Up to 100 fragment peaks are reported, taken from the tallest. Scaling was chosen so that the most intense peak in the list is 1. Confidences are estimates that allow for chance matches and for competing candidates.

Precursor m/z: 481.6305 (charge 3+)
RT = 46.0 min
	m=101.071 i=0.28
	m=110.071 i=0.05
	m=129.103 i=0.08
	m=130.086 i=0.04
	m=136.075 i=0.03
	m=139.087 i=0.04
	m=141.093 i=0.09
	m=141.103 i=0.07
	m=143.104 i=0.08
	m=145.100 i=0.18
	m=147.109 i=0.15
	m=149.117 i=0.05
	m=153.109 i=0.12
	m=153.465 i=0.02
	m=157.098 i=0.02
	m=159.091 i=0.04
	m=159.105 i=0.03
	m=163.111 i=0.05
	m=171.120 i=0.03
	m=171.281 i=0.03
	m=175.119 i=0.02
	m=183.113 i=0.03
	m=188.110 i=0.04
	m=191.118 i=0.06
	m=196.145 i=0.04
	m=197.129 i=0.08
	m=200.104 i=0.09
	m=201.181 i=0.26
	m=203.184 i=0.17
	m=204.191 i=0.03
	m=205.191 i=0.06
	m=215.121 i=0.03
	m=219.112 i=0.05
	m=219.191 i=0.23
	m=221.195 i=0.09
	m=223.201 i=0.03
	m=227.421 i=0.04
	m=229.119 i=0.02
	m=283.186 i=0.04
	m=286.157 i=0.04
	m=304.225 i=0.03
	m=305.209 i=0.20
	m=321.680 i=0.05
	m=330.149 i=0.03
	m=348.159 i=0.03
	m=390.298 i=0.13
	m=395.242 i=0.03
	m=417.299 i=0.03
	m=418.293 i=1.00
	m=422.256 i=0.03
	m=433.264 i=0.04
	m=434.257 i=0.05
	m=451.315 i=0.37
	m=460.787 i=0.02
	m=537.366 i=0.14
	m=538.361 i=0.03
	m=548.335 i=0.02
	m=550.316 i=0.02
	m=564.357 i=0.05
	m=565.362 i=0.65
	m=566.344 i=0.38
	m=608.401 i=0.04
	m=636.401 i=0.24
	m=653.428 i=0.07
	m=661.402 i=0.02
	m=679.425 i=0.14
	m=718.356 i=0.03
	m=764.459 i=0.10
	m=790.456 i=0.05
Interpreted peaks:
y1 +K(itraq8)	451.315
y2 +D	566.344
y3 +L	679.425
b1 +(itraq8)-L	418.293
b2 +F	565.362
b3 +A	636.401
b4 +Q	764.459
y2-H2O	548.335
y4-NH3	790.456
y4-H2O++	395.242
a1	390.298
a2	537.366
a3	608.401
internal FA-CO	191.118
internal AQ	200.104
internal FA	219.112
internal LD	229.119
Imm-Q	101.071
cleaved tag	305.209
Plausible peptides:
1. (itraq8)-LFAQLDK(itraq8), confident
Modifications: an iTRAQ 8-plex tag on the N-terminus and an iTRAQ 8-plex tag on K7; Formula: C53[13C]14H111N15[15N]2O17; Calculated mass: 1441.8754 Da; Precursor error: -4.0 ppm; Bonds covered: 6 of 6; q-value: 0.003; Residues the ladder does not order: none

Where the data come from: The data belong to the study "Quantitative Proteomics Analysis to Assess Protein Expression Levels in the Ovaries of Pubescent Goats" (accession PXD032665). Sample species: Capra hircus. Sample conditions: strain: Anhui white goat; material: ovary; itraq mix: prepubertal and pubertal ovaries. The protein sample was treated with trypsin for digestion. The peptides were measured on Q Exactive HF.